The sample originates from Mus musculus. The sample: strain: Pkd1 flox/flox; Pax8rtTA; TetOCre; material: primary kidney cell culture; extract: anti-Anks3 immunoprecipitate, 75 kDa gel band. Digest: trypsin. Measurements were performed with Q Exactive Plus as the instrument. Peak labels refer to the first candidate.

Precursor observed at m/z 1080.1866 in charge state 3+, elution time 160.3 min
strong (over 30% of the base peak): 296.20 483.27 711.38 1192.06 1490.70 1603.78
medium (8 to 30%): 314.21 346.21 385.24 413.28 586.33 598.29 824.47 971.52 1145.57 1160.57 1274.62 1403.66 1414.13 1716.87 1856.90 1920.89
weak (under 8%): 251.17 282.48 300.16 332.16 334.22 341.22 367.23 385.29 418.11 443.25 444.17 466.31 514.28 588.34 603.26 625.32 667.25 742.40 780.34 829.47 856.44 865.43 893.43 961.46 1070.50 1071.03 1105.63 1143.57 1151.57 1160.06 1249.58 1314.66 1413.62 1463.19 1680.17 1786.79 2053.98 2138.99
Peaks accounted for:
  346.21 y4
  483.27 y5
  598.29 y6
  711.38 y7
  824.47 y8
  971.52 y9
  1145.57 y10
  1274.62 y11
  1403.66 y12
  1490.70 y13
  1603.78 y14
  1716.87 y15
  2138.99 y19
  1192.06 y21^2
  1463.19 y26^2
  314.21 b3
  413.28 b4
  742.40 b7
  856.44 b8
  1160.06 y21-CH4SO^2
  296.20 b3-H2O
  466.31 b5-H2O
  300.16 VAE internal
  332.16 PFS internal
  385.24 TLVA internal
  443.25 LLSE internal
  1160.57 y21-CH4SO^2+i
Proposed peptide: VTLVAEENPFSMGM[Oxidation]LLSEEC[Propionamide]FILDHGAAK, 55% or VTLVAEENPFSM[Oxidation]GMLLSEEC[Propionamide]FILDHGAAK, 35%
The doubt is over which residue is modified.
Organism: Mus musculus; Observed mass: 3237.538 Da